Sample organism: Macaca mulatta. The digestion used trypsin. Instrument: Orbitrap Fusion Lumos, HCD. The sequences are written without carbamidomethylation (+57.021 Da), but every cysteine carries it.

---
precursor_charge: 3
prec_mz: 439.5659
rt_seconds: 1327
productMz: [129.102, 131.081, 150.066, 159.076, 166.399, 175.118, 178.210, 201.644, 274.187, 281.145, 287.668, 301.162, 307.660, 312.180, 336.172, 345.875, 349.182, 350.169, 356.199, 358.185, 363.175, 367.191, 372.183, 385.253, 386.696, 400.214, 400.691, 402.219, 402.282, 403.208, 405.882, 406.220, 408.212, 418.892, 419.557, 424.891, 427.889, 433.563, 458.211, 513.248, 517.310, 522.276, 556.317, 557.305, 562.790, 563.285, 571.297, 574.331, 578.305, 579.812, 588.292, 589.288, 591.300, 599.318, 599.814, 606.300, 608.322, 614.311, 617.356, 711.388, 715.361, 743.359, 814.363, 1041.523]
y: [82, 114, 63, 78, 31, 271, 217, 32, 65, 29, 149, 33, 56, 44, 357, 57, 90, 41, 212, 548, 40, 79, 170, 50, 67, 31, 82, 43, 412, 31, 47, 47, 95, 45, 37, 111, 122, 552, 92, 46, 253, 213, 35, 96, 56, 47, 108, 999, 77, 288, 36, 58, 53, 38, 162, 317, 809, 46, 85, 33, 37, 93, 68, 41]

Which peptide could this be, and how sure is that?
TGSRFGHGDKVR
Estimated confidence: firm
Alternative assignments: none in contention

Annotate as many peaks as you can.
m/z 131.08: a2
m/z 159.08: b2
m/z 175.12: y1
m/z 201.64: y3^2+
m/z 274.19: y2
m/z 287.67: y5^2+
m/z 301.16: internal-GSR
m/z 356.20: y6^2+
m/z 363.18: b7-H2O^2+
m/z 372.18: b7^2+
m/z 385.25: y3-NH3
m/z 400.69: b8^2+
m/z 402.28: y3
m/z 405.88: y11^3+
m/z 406.22: y11^3+ 13C
m/z 433.56: prec-H2O^3+
m/z 458.21: b9^2+
m/z 513.25: b10-H2O^2+
m/z 517.31: y4
m/z 556.32: y5-H2O
m/z 557.31: y5-NH3
m/z 562.79: b11-H2O^2+
m/z 563.29: b11-NH3^2+
m/z 571.30: y10-NH3^2+
m/z 574.33: y5
m/z 578.31: a6
m/z 579.81: y10^2+
m/z 588.29: b6-H2O
m/z 599.32: y11-H2O^2+
m/z 599.81: y11-NH3^2+
m/z 606.30: b6
m/z 608.32: y11^2+
m/z 711.39: y6
m/z 715.36: a7
m/z 743.36: b7